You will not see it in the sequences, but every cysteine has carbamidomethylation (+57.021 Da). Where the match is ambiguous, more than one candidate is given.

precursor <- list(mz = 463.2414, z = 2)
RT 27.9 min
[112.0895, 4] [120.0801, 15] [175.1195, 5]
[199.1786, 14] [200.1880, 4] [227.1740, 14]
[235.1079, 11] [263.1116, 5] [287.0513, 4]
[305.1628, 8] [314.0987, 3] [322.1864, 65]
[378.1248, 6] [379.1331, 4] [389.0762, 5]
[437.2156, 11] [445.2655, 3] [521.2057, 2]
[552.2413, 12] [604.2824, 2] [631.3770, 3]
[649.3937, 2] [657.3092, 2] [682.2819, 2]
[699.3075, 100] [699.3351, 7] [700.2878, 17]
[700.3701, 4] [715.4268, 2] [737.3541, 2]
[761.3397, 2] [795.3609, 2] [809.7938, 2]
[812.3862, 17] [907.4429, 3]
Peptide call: IIFDDFR
Assignment confidence: 99%
Precursor mass error: -2.5 ppm
Intensity explained: 73%
Source protein: Dolichyl-diphosphooligosaccharide--protein glycosyltransferase subunit STT3A (Stt3a, P46978)
Location: 500-506
Organism: Mus musculus
Neutral mass: 924.468 Da
Order not fixed by the main ion series: none
Peak annotations: 175.1195 -> y1; 322.1864 -> y2; 437.2156 -> y3; 552.2413 -> y4; 699.3075 -> y5; 812.3862 -> y6; 227.1740 -> b2; 305.1628 -> y2-NH3; 682.2819 -> y5-NH3; 795.3609 -> y6-NH3; 199.1786 -> a2; 120.0801 -> imm(F)

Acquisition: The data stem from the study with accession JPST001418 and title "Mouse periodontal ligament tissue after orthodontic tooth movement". The analysed material came from Mus musculus. The sample: strain: C57BL/6J; material: periodontal ligament, distal side (tension); treatment: orthodontic tooth movement (Ni-Ti coil spring, 25 gf); time: 14 days. The peptides result from digestion with trypsin. Acquisition instrument: TripleTOF 5600.